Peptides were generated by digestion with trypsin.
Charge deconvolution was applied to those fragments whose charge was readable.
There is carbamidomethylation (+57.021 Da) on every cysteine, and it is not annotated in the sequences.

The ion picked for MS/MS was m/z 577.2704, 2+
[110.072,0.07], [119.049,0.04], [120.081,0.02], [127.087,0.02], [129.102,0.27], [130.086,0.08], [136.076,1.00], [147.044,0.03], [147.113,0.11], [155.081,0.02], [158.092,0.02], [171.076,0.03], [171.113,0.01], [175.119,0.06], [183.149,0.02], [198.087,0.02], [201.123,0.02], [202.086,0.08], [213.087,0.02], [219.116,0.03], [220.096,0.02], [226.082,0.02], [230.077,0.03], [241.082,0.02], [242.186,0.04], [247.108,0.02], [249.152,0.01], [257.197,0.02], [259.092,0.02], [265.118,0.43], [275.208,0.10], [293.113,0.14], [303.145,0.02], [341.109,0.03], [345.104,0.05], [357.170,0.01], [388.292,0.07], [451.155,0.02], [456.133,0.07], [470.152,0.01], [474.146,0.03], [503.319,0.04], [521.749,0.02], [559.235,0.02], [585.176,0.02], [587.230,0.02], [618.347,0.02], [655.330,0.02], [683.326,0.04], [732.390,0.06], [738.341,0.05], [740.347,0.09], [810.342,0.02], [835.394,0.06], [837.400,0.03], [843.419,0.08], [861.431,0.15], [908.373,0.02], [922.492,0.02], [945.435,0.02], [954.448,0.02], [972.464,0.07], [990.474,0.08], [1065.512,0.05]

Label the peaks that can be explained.
y1 +K	147.11
y2 +K	275.21
y3 +L	388.29
y4 +D	503.32
y5 +D	618.35
y6 +N	732.39
y7 +E	861.43
y8 +E	990.47
b2 +YE	293.11
y1-H2O	129.10
y1-NH3	130.09
y2-H2O	257.20
y7-H2O	843.42
y8-H2O	972.46
a2	265.12
internal ND	230.08
internal EE-H2O	241.08
internal LK	242.19
internal EE	259.09
internal NDD	345.10
internal ENDD	474.15
Imm-Y	136.08

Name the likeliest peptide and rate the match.
YEENDDLKK (confidence 0.99)

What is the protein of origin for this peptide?
Lamin-C (LOC118270530, A0A2H1V9Y5, Spodoptera frugiperda), residues 135 to 143; it is shared, with other genes numbering 2.

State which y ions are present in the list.
y1, y2, y3, y4, y5, y6, y7 and y8.

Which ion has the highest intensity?
The identity of the m/z 136.076 peak is Imm-Y: the immonium ion of tyrosine.